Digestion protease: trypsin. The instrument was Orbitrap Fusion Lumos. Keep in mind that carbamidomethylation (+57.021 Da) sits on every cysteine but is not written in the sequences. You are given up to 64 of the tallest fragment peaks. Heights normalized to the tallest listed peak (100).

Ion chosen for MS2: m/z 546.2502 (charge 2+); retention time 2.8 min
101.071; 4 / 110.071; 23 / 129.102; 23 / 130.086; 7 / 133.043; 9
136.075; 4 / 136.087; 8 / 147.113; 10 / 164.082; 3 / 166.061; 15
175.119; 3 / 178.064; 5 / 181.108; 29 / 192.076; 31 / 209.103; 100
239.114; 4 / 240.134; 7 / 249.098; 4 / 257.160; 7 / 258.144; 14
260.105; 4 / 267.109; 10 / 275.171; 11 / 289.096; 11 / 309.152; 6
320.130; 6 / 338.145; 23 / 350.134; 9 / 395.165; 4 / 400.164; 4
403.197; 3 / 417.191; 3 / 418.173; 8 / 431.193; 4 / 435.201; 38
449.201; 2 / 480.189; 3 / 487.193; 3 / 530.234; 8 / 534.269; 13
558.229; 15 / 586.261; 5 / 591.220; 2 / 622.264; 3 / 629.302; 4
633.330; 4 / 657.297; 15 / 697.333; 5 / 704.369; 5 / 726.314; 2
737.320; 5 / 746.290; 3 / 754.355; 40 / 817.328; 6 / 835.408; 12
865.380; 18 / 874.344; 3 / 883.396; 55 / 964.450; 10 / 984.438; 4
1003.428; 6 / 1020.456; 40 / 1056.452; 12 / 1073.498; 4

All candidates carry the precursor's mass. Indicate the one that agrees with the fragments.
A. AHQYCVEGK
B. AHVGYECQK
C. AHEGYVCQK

Which one? C, AHEGYVCQK. Series b and y, matched ions: 4 for A, 8 for B and 14 for C.

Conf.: very strong, 99%
Fragment assignments: 101.071: imm(Q), 110.071: imm(H), 129.102: y1-18, 130.086: y1-17, 133.043: imm(C(cam)), 136.075: imm(Y), 147.113: y1, 181.108: a2, 209.103: b2, 239.114: int(HE-28), 249.098: int(HE-18), 257.160: y2-18, 258.144: y2-17, 260.105: int(VC), 267.109: int(HE), 275.171: y2, 289.096: int(CQ), 338.145: b3, 350.134: int(EGY), 395.165: b4, 400.164: b7-18^2+, 417.191: y3-18, 418.173: y3-17, 435.201: y3, 449.201: int(EGYV), 480.189: int(GYVC), 487.193: int(HEGY), 530.234: a5, 534.269: y4, 558.229: b5, 629.302: a6, 657.297: b6, 697.333: y5, 754.355: y6, 817.328: b7, 865.380: y7-18, 883.396: y7, 1003.428: y8-17, 1020.456: y8